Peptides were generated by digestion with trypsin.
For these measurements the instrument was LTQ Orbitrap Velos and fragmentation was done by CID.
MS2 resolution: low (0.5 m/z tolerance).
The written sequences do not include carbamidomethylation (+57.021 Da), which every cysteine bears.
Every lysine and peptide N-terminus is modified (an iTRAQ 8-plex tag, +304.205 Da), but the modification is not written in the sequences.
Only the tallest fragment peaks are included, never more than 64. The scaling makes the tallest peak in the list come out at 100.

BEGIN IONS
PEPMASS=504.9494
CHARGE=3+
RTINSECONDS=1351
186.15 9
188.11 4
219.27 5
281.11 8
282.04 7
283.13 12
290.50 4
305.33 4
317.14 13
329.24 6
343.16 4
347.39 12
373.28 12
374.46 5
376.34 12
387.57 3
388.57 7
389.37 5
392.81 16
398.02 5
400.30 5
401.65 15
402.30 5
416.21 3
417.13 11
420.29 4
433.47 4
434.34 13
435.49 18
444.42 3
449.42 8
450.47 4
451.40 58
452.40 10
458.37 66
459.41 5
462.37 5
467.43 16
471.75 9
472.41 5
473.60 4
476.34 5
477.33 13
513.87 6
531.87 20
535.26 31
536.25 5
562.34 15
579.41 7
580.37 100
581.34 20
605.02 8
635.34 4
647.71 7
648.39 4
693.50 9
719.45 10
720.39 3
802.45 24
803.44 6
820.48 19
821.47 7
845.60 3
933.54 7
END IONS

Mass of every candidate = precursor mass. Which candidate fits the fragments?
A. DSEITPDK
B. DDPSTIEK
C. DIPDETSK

Answer: B, DDPSTIEK.

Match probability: 0.99
Fragment assignments: 347.39 y3^2 | 398.02 y4^2 | 420.29 b1 | 434.34 y1-NH3 | 451.40 y1 | 452.40 y1+i | 458.37 b6-H2O^2 | 467.43 b6^2 | 531.87 b7^2 | 535.26 b2 | 536.25 b2+i | 562.34 y2-H2O | 580.37 y2 | 581.34 y2+i | 693.50 y3 | 719.45 b4 | 720.39 b4+i | 802.45 b5-H2O | 803.44 b5-H2O+i | 820.48 b5 | 821.47 b5+i | 933.54 b6